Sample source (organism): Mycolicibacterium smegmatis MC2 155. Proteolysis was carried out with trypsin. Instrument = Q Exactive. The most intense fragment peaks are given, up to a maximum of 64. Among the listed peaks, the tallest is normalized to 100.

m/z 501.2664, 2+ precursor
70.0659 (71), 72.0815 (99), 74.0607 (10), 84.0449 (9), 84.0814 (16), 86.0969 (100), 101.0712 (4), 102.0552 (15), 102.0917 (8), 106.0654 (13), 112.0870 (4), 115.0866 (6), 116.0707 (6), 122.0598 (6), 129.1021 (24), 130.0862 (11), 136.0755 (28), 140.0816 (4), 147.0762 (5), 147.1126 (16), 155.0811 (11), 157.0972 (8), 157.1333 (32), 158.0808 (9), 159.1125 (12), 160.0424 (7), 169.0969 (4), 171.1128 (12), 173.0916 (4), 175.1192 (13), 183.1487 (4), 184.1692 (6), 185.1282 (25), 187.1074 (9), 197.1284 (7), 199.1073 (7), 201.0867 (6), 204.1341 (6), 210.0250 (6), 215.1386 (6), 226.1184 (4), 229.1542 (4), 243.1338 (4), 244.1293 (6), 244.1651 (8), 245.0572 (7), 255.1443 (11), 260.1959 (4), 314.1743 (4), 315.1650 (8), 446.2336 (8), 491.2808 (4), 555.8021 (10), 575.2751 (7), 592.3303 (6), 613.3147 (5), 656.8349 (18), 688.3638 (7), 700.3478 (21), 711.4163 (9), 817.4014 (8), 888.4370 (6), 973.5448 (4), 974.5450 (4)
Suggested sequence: LAELENQGK (prob. 99%)
Theoretical neutral mass: 1000.5189 Da
Matched intensity: 38%
Cleavages seen: 7 of 8
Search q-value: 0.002
Taxon: Mycolicibacterium smegmatis
Precursor neutral mass: 1000.518 Da
Stretches of unproven order: N6-Q7
Identified fragments:
70.0659 71 n/a
72.0815 99 n/a
74.0607 10 n/a
84.0449 9 Imm-E-H2O
84.0814 16 Imm-K-NH3
86.0969 100 Imm-L/I
101.0712 4 Imm-Q
102.0552 15 Imm-E
102.0917 8 n/a
106.0654 13 n/a
112.0870 4 n/a
115.0866 6 n/a
116.0707 6 n/a
122.0598 6 n/a
129.1021 24 y1-H2O+
130.0862 11 y1-NH3+
136.0755 28 n/a
140.0816 4 n/a
147.0762 5 n/a
147.1126 16 y1+
155.0811 11 n/a
157.0972 8 n/a
157.1333 32 a2+
158.0808 9 n/a
159.1125 12 n/a
160.0424 7 n/a
169.0969 4 n/a
171.1128 12 n/a
173.0916 4 n/a
175.1192 13 n/a
183.1487 4 n/a
184.1692 6 n/a
185.1282 25 b2+
187.1074 9 y2-NH3+
197.1284 7 n/a
199.1073 7 n/a
201.0867 6 n/a
204.1341 6 y2+
210.0250 6 n/a
215.1386 6 n/a
226.1184 4 n/a
229.1542 4 n/a
243.1338 4 n/a
244.1293 6 n/a
244.1651 8 n/a
245.0572 7 n/a
255.1443 11 n/a
260.1959 4 n/a
314.1743 4 b3+
315.1650 8 y3-NH3+
446.2336 8 y4+
491.2808 4 n/a
555.8021 10 n/a
575.2751 7 y5+
592.3303 6 n/a
613.3147 5 n/a
656.8349 18 n/a
688.3638 7 y6+
700.3478 21 n/a
711.4163 9 n/a
817.4014 8 y7+
888.4370 6 y8+
973.5448 4 n/a
974.5450 4 n/a